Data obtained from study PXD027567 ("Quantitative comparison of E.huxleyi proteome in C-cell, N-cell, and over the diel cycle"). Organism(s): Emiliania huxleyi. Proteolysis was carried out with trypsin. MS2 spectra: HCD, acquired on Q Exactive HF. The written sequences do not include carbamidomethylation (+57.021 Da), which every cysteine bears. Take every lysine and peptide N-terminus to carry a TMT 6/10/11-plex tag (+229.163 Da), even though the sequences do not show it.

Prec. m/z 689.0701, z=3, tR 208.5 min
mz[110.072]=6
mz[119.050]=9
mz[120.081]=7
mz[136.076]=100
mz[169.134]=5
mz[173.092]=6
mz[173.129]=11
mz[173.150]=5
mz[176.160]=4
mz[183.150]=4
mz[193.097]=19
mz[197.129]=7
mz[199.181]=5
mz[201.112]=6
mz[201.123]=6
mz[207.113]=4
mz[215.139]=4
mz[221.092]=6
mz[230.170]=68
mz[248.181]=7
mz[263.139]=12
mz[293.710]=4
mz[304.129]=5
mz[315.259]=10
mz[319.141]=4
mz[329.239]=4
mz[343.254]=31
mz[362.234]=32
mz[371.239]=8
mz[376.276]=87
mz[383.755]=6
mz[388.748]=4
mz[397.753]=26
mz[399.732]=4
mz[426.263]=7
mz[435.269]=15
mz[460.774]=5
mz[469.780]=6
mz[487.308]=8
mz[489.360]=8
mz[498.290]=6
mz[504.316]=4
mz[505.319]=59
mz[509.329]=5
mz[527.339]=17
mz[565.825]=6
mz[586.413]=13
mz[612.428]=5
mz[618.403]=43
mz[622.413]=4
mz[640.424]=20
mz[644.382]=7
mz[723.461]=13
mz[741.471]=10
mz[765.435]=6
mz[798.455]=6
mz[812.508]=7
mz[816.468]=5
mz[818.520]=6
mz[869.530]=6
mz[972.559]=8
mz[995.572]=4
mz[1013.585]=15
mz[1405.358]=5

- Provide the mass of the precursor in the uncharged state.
  Applying (m/z − 1.00728) × 3 yields 2064.188 Da.

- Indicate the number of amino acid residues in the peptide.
  A total of 16 residues.

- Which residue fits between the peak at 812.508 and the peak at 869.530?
  The spacing comes out at 57.022. That corresponds to glycine (G), residue mass 57.021.

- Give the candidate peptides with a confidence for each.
  LPSLTAGSGYASLLEK
Certainty: confident, 99%
Lower-ranked matches: n/a

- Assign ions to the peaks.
  136.08 (immonium Y), 173.09 (TA internal), 173.13 (SL-28 internal), 193.10 (GY-28 internal), 197.13 (LT-18 internal), 201.12 (SL internal), 215.14 (LT internal), 221.09 (GY internal), 230.17 (tag ion), 315.26 (a1), 343.25 (b1), 376.28 (y1), 487.31 (y2-18), 505.32 (y2), 509.33 (b3-18), 527.34 (b3), 612.43 (a4), 618.40 (y3), 622.41 (b4-18), 640.42 (b4), 723.46 (b5-18), 741.47 (b5), 812.51 (b6), 818.52 (y5), 869.53 (b7), 995.57 (b9-18), 1013.59 (b9)

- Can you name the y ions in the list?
  y1, y2, y3 and y5.

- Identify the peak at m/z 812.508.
  m/z 812.508 corresponds to b6, i.e. the first 6 residues (LPSLTA), charge 1+.

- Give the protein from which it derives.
  V-type proton ATPase subunit E (EHUX00137_LOCUS45757, A0A7S3TX83), residues 120 to 135.